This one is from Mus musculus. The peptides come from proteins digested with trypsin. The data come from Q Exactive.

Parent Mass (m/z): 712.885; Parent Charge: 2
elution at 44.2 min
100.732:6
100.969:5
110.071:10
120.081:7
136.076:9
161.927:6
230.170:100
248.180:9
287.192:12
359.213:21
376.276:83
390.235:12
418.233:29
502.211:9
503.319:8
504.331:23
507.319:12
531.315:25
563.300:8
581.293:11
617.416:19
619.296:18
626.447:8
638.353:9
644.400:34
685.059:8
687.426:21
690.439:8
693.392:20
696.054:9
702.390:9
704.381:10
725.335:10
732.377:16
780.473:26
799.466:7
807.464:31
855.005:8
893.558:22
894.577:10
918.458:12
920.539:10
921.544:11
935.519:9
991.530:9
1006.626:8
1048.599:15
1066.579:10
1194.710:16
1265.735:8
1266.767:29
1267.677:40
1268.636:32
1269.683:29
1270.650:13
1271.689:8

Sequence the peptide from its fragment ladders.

Precursor m/z = 712.885, charge = 2+, neutral mass = 1423.755 Da.

y ladder from the C-terminus, baseline water + proton = 19.018:
y1 376.276: +357.258 = K(+229.16)
y2 507.319: +131.043 = M
y3 693.392: +186.073 = W
y5 935.519: +242.127 = a gap consistent with E + L/I
Taking the last y ion from MH+ leaves 489.24 = a gap consistent with E + M, after taking off the terminal +229.16

The b series goes from the N-terminus, and its starting value is a proton (1.007):
b1 359.213: +358.206 = E with the terminal +229.16
b3 619.296: +260.083 = a gap consistent with E + M
b4 732.377: +113.081 = L/I
b5 918.458: +186.081 = W
How far from the last b ion to MH+ minus water? 488.29 = a gap consistent with K(+229.16) + M

b 359.213 plus y 935.519 differs from the neutral mass plus two protons by 131.04 = M
b 619.296 plus y 935.519 differs from the neutral mass plus two protons by 129.05 = E

Sequence matched: (tmt)-EMELWMK(tmt) (theoretical mass 1423.761 Da). Caveat: nothing in these steps tells L from I.

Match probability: 0.99
Annotation: 230.170 (cleaved tag); 376.276 (y1); 359.213 (b1); 693.392 (y3); 619.296 (b3); 732.377 (b4); 918.458 (b5); 507.319 (y2); 704.381 (precursor-NH3++); 935.519 (y5)
Likely co-fragmented peptide: (tmt)-GMILYLQK(tmt) [z=2] - 418.233 (b2); 504.331 (y2); 531.315 (b3); 617.416 (y3); 644.400 (b4); 807.464 (b5); 1048.599 (b7)